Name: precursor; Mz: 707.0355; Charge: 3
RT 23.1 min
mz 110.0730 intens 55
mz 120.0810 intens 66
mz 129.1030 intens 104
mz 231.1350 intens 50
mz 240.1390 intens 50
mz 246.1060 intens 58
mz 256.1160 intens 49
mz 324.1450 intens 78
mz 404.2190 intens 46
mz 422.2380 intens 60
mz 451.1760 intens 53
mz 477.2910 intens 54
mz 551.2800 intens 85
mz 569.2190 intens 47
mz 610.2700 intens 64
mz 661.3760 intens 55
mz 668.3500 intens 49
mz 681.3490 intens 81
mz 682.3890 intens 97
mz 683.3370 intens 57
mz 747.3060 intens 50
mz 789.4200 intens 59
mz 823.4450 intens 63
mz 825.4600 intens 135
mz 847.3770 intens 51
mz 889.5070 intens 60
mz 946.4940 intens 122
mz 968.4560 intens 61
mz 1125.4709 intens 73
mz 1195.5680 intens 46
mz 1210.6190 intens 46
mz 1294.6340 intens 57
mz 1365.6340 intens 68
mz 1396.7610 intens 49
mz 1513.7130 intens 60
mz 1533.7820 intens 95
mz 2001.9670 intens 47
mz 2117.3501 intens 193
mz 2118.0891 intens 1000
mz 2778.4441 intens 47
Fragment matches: imm(H) 110.0730, imm(F) 120.0810, y3 422.2380, y6 825.4600, y15²⁺ 946.4940, b10 1195.5680, b11 1294.6340, y12 1533.7820
Matches:
  VQNMLHWSQAVKFQKFQ 90%
Modified residues: none
Formula: C98H147N27O24S
Theoretical neutral mass: 2118.0833 Da
Precursor mass error: +0.6 ppm
Share of listed intensity explained: 17%
Cleavages seen: 5 of 16
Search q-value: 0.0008
From protein: Lysosomal acid lipase/cholesteryl ester hydrolase (LIPA, P38571)
Measured neutral mass: 2118.085 Da
Residues the ladder does not order: V1-Q2, N3-L5, H6-A10, K12-Q14, K15-Q17

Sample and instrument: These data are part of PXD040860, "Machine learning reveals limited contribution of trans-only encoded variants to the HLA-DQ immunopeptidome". Organism(s): Homo sapiens. Sample conditions: run type: fraction series; strain: IHW09052; material: HLA-homozygous B lymphoblastoid cells; medium: RPMI with 15% fetal bovine serum and sodium pyruvate; extract: HLA-DQ-bound peptides (SPVL3 antibody affinity eluate); fraction: RP-HPLC fraction 22. Protease: none. The mass spectrometer used for acquisition was TripleTOF 5600.